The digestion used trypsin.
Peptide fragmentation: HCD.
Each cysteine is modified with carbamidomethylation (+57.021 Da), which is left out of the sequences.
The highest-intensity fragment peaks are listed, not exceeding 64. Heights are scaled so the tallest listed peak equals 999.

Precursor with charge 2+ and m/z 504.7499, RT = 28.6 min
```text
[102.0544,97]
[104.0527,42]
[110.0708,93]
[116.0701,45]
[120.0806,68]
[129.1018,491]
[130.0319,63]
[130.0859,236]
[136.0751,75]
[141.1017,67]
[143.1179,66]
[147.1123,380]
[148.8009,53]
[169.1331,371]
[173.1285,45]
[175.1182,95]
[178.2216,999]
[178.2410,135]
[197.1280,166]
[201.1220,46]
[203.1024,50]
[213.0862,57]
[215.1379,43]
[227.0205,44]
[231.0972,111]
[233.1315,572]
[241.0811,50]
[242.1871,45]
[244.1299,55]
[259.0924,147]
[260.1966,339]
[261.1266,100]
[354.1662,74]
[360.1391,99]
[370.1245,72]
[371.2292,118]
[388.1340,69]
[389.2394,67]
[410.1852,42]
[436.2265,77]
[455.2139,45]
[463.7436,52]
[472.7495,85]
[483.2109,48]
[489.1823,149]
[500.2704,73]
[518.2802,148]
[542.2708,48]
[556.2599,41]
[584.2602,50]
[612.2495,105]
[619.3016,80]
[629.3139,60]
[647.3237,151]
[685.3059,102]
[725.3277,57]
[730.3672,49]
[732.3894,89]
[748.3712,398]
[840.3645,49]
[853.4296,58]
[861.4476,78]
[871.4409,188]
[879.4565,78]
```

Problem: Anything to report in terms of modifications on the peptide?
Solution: Yes, specifically oxidation on M1.

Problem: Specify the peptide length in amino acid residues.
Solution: 8 residues in total.

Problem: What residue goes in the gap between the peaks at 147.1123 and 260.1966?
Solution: The observed gap, 113.0843, agrees with the residue mass of leucine or isoleucine (L/I), 113.0841.

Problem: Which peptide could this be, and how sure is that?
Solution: M[Oxidation]LTEEELK (99%)

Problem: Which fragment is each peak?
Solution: {"a2": 233.1315, "y1-H2O": 129.1018, "y6": 748.3712, "y1": 147.1123, "y2": 260.1966, "y1-NH3": 130.0859, "b2-CH4SO": 197.1280, "y5": 647.3237, "int. TEEE": 489.1823, "y4": 518.2802, "y3-H2O": 371.2292, "b6-CH4SO": 685.3059, "b2": 261.1266, "int. TEE": 360.1391, "E immonium": 102.0544, "p-CH4SO++": 472.7495, "y7": 861.4476, "y4-H2O": 500.2704, "int. EEE-H2O": 370.1245, "int. EEE": 388.1340, "y3": 389.2394, "y5-H2O": 629.3139, "y6-H2O": 730.3672, "y2-H2O": 242.1871, "M immonium": 104.0527, "b5-CH4SO": 556.2599}

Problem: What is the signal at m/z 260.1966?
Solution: m/z: 260.1966 | Ion: y2 | Description: the last 2 residues (LK), charge 1+